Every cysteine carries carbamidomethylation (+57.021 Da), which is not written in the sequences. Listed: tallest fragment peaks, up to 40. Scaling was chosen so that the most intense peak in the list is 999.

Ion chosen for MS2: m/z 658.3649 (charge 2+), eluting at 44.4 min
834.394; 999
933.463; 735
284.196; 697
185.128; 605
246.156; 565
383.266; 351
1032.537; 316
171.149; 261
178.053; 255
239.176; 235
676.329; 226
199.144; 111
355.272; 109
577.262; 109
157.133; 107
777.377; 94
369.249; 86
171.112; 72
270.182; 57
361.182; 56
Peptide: IAVVVGTVTDDAR
Confidence in the match: very high
Mods: none; Molecular formula: C56H98N16O20; Monoisotopic mass: 1314.7143 Da; Precursor error: +0.7 ppm; Order not shown by the fragments: I1-A2, T9-D10, A12-R13
Peak labels:
- 157.133: a2
- 171.112: internal AV
- 171.149: internal VV-28
- 185.128: b2
- 199.144: internal VV
- 246.156: y2
- 270.182: internal AVV
- 284.196: b3
- 355.272: a4
- 361.182: y3
- 369.249: internal AVVV
- 383.266: b4
- 577.262: y5
- 676.329: y6
- 777.377: y7
- 834.394: y8
- 933.463: y9
- 1032.537: y10

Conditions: Virions purified by sucrose gradient, lysed in 0.5% SDS at 65°C, TCA precipitated, reduced with DTT, alkylated with iodoacetamide, trypsin digested; nanoLC-MS/MS on EASY-nLC 1200 with Q Exactive Plus, Mascot search. Sample details: organism: Medusavirus; material: purified virus particles; extract: whole virion proteins, tryptic digest; genome: AP018495. The protease used was trypsin. Spectrometer: Q Exactive Plus.